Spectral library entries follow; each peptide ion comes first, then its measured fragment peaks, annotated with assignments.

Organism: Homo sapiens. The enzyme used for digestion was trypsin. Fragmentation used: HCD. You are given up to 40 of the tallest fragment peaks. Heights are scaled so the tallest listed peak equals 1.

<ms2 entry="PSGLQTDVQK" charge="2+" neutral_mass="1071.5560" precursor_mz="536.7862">
<mass_to_charge>84.045 84.082 86.097 101.072 102.056 110.072 112.051 115.087 120.081 129.103 130.087 136.062 143.082 147.113 157.098 171.114 175.120 185.093 224.103 228.135 242.114 257.161 258.145 272.172 275.172 299.061 327.204 355.199 374.241 472.248 486.244 514.303 590.315 699.331 701.343 714.384 718.371 801.410 888.484 975.512</mass_to_charge>
<rel_int>0.427 0.636 0.688 0.364 0.421 0.250 0.177 0.392 0.186 0.773 0.349 0.170 0.537 0.639 1.000 0.172 0.304 0.653 0.200 0.215 0.389 0.182 0.402 0.395 0.287 0.183 0.317 0.192 0.289 0.222 0.221 0.202 0.340 0.261 0.223 0.197 0.265 0.264 0.490 0.639</rel_int>
<ann>"Q-NH3 immonium" "K-NH3 immonium" "L/I immonium" "Q immonium" "" "" "" "" "" "y1-H2O+" "y1-NH3+" "" "" "y1+" "a2+" "int(GL)" "" "b2+" "b3-H2O+" "int(VQ)" "b3+" "y2-H2O+" "y2-NH3+" "" "y2+" "" "a4+" "b4+" "y3+" "" "" "" "y5+" "b7+" "y6-NH3+" "" "y6+" "" "y8+" "y9+"</ann>
</ms2>
Match probability: 99%

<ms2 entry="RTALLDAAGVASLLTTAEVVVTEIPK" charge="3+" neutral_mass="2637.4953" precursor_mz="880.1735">
<mass_to_charge>244.166 275.070 300.156 360.159 388.154 435.247 451.230 484.781 520.299 554.811 555.301 563.814 564.317 587.343 611.354 670.390 686.412 785.480 793.385 812.462 869.485 884.552 892.454 968.555 1013.592 1039.543 1040.533 1084.628 1108.612 1126.582 1127.567 1185.676 1223.572 1239.710 1240.599 1286.723 1352.796 1354.602 1371.639 1399.808</mass_to_charge>
<rel_int>0.814 0.426 0.408 0.807 0.867 0.271 0.329 0.621 0.288 0.415 0.191 0.203 0.392 0.278 0.286 0.213 0.220 0.290 0.527 0.286 1.000 0.192 0.438 0.417 0.361 0.534 0.322 0.341 0.648 0.643 0.422 0.280 0.208 0.409 0.669 0.417 0.213 0.242 0.643 0.224</rel_int>
<ann>"y2+" "" "int(LDA)" "" "" "b9++" "" "b10++" "b11++" "b12-H2O++" "b12-NH3++" "b12++" "" "y5+" "b13-H2O++" "b6+" "y6+" "y7+" "" "b8+" "b9+" "y8+" "" "b10+" "y9+" "" "" "y10+" "b12-H2O+" "" "" "y11+" "" "b13+" "" "y12+" "b14+" "" "" "y13+"</ann>
</ms2>
Match probability: 99%